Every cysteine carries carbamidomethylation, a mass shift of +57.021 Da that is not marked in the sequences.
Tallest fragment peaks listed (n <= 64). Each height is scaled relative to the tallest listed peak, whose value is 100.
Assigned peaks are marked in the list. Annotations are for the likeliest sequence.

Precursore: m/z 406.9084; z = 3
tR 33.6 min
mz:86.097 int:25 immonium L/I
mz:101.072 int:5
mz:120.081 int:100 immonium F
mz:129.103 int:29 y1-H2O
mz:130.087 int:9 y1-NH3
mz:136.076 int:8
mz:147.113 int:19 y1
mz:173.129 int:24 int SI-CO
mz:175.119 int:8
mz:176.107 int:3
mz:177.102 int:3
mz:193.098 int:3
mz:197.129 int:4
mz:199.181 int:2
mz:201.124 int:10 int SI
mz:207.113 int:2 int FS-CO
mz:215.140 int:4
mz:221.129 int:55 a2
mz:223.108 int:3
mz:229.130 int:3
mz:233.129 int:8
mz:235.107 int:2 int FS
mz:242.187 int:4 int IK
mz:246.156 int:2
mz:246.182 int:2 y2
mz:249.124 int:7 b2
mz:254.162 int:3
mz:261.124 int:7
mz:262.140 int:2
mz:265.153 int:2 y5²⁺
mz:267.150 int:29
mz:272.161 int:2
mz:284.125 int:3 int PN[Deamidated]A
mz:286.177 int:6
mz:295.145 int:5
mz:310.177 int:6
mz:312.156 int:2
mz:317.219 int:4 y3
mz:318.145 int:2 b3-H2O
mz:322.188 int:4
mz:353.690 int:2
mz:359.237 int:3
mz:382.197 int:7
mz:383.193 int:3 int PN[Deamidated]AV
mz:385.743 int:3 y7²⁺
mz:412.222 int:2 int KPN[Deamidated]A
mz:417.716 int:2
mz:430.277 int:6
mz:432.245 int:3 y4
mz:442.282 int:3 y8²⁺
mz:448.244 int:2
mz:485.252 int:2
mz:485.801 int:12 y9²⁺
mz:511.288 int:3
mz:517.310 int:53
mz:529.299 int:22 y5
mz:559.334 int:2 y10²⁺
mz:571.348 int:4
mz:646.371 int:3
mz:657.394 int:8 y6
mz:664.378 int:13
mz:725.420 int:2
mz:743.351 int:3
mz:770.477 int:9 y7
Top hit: TFSIIKPN[Deamidated]AVK
Confidence: 99%
Competing matches: none close
Mods: deamidation on N8 | Molecular formula: C57H95N13O16 | Precursor error: +1.1 ppm | Share of listed intensity explained: 62% | Backbone bonds with an ion: 10 of 10 | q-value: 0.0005 | Source protein: Nucleoside diphosphate kinase (ndk, Q7N710) | Precursor neutral mass: 1217.703 Da | Stretches of unproven order: none

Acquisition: The origin of the sample is Photorhabdus laumondii. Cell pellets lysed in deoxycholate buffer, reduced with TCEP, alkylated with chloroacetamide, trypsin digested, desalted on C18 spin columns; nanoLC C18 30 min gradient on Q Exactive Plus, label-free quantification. For digestion, trypsin was used.